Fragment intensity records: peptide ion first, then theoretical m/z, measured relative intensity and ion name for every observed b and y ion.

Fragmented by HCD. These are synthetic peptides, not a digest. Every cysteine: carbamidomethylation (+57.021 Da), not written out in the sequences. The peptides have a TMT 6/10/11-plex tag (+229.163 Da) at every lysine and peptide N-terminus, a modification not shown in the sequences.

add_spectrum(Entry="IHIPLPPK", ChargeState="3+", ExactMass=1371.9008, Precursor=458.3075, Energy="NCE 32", mz=[285.694, 480.313, 473.328, 593.397, 570.381, 376.276, 345.729, 297.202, 237.168, 343.254, 803.534, 402.271, 240.660, 683.465, 690.450, 780.518], intensity=[100, 84, 79, 75, 74, 40, 25, 21, 14, 14, 13, 11, 7, 4, 4, 4], ann=["y3++", "b2", "y2", "b3", "y3", "y1", "b4++", "b3++", "y2++", "b1", "b5", "b5++", "b2++", "y4", "b4", "y5"])

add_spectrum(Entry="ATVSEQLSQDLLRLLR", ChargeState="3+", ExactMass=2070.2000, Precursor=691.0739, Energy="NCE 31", mz=[392.282, 175.119, 958.541, 845.457, 949.051], intensity=[100, 67, 67, 33, 33], ann=["y6++", "y1", "b7", "b6", "b15++"])

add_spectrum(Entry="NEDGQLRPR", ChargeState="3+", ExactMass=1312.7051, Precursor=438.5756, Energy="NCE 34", mz=[363.722, 175.119, 588.283, 272.172, 473.256, 344.213, 645.304, 421.236, 773.363, 271.182, 485.757, 335.211, 428.273, 541.357, 214.640], intensity=[100, 93, 56, 45, 29, 19, 18, 13, 13, 9, 4, 3, 3, 3, 2], ann=["y6++", "y1", "b3", "y2", "b2", "b1", "b4", "y7++", "b5", "y4++", "y8++", "y5++", "y3", "y4", "y3++"])

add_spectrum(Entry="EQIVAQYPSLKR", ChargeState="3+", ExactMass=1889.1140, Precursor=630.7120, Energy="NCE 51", mz=[487.271, 600.355, 359.213, 175.119, 699.424, 770.461, 829.546, 532.377, 898.520, 732.493, 992.609, 1191.705], intensity=[100, 51, 49, 28, 22, 8, 4, 2, 2, 1, 1, 1], ann=["b2", "b3", "b1", "y1", "b4", "b5", "y5", "y2", "b6", "y4", "y6", "y8"])

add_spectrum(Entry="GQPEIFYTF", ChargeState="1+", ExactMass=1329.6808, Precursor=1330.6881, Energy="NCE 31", mz=[641.346, 754.430, 415.250, 901.498, 1064.561, 1165.609, 287.192, 916.445, 512.303], intensity=[100, 85, 79, 77, 39, 20, 17, 8, 5], ann=["b4", "b5", "b2", "b6", "b7", "b8", "b1", "y7", "b3"])

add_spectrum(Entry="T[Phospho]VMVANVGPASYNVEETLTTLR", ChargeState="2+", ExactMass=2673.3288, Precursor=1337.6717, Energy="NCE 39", mz=[1650.833, 411.184, 641.293, 175.119, 833.473, 704.430, 740.362, 1593.812, 510.253, 1934.982, 925.442, 1175.627, 603.382, 962.515, 490.298, 1749.902, 1338.690, 1863.945, 389.251, 1024.510, 1061.584, 1425.722, 288.203, 1081.531, 1496.759], intensity=[100, 90, 66, 57, 48, 45, 45, 42, 32, 30, 29, 27, 24, 22, 21, 20, 19, 19, 17, 16, 16, 16, 10, 8, 8], ann=["y15", "b1", "b3", "y1", "y7", "y6", "b4", "y14", "b2", "y18", "b6", "y10", "y5", "y8", "y4", "y16", "y11", "y17", "y3", "b7", "y9", "y12", "y2", "b8", "y13"])

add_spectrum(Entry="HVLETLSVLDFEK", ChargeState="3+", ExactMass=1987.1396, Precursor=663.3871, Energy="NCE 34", mz=[767.414, 505.318, 405.240, 652.387, 376.276, 880.498, 354.716, 708.424, 809.472, 466.298, 579.382, 461.782, 1009.588, 367.229, 922.556, 1066.598, 290.194, 979.566, 326.697, 668.887, 1108.656, 554.832, 1336.767], intensity=[100, 92, 75, 71, 67, 54, 33, 31, 25, 23, 21, 15, 15, 12, 10, 10, 8, 8, 6, 6, 4, 2, 2], ann=["y4", "y2", "b5++", "y3", "y1", "y5", "b4++", "b4", "b5", "b2", "b3", "b6++", "b7", "b1", "b6", "y7", "b3++", "y6", "y3++", "b10++", "b8", "b8++", "b10"])

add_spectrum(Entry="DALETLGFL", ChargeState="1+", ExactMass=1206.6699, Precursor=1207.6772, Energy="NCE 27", mz=[872.493, 1076.583, 929.514, 759.409, 658.361, 529.318, 416.234, 345.197, 550.324], intensity=[100, 82, 78, 70, 66, 34, 17, 16, 1], ann=["b6", "b8", "b7", "b5", "b4", "b3", "b2", "b1", "y5"])

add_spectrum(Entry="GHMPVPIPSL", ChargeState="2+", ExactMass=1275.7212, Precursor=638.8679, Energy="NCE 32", mz=[316.187, 376.210, 751.412, 961.549, 555.291, 424.736, 481.278, 219.134, 424.251, 526.324, 652.344, 848.465], intensity=[100, 62, 43, 40, 32, 14, 12, 9, 8, 5, 4, 2], ann=["y3", "b5++", "b5", "b7", "b3", "b6++", "b7++", "y2", "b2", "y5", "b4", "b6"])

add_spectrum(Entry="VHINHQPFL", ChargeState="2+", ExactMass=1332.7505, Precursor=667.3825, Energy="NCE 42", mz=[466.298, 693.424, 329.239, 579.382, 415.745, 279.170, 830.483, 347.216, 376.223, 479.775, 958.542, 132.102], intensity=[100, 82, 45, 45, 41, 33, 20, 17, 13, 13, 5, 1], ann=["b2", "b4", "b1", "b3", "b5++", "y2", "b5", "b4++", "y3", "b6++", "b6", "y1"])

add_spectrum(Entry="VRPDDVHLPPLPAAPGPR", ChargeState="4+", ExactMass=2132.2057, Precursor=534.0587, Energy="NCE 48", mz=[406.727, 524.790, 665.373, 812.446, 456.261, 426.246, 349.213, 568.320, 497.283, 911.515, 581.333, 875.510, 697.419, 175.119, 329.193, 333.190, 350.196, 272.172, 329.239, 485.340, 778.457, 1048.574, 213.627, 243.174], intensity=[100, 65, 41, 32, 26, 25, 16, 16, 12, 10, 9, 6, 5, 4, 4, 4, 4, 3, 3, 3, 3, 3, 2, 1], ann=["b5++", "b7++", "y7", "b5", "b6++", "y4", "b4++", "y6", "y5", "b6", "b8++", "y9", "b4", "y1", "y3", "y7++", "b7+++", "y2", "b1", "b2", "y8", "b7", "y4++", "b2++"])